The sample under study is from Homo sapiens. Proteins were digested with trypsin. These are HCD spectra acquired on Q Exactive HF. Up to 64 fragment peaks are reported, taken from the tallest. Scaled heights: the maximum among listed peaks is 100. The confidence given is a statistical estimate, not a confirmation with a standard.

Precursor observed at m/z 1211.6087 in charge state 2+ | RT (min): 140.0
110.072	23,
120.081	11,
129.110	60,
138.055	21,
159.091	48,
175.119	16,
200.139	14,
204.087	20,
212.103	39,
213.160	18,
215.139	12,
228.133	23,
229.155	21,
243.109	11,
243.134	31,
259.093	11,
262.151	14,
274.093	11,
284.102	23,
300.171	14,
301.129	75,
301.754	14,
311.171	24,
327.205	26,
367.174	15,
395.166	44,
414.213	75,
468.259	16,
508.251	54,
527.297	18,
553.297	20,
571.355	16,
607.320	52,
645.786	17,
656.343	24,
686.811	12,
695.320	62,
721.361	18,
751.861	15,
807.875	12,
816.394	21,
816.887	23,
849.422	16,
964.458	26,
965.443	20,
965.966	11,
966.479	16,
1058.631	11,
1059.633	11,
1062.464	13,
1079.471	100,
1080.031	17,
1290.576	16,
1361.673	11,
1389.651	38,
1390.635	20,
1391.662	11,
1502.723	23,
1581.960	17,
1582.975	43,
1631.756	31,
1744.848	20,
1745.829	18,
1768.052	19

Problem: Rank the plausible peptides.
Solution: DAAHLVNQDDPNVLEIWNLVF (99%)

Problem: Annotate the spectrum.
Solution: 395.166 = b_4, 508.251 = b_5, 607.320 = b_6, 721.361 = b_7, 849.422 = b_8, 964.458 = b_9, 1079.471 = b_10, 1290.576 = b_12, 645.786 = b_12^2+, 1389.651 = b_13, 695.320 = b_13^2+, 1502.723 = b_14, 751.861 = b_14^2+, 1631.756 = b_15, 816.394 = b_15^2+, 1744.848 = b_16, 965.966 = b_17^2+, 1062.464 = b_10-NH3, 686.811 = b_13-NH3^2+, 807.875 = b_15-NH3^2+, 367.174 = a_4, 200.139 = int. NL-CO, 212.103 = int. PN, 213.160 = int. LV, 215.139 = int. LE-CO, 228.133 = int. NL, 243.109 = int. NQ, 243.134 = int. LE, 300.171 = int. IW, 301.129 = int. WN, 311.171 = int. PNV, 414.213 = int. IWN, 527.297 = int. IWNL, 553.297 = int. PNVLE, 110.072 = imm H, 120.081 = imm F, 159.091 = imm W

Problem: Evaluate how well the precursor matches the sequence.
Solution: The m/z calculates to 1211.6055, so the error is +2.6 ppm.

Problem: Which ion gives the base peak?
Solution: It is b_10 at m/z 1079.471: the first 10 residues (DAAHLVNQDD), charge 1+.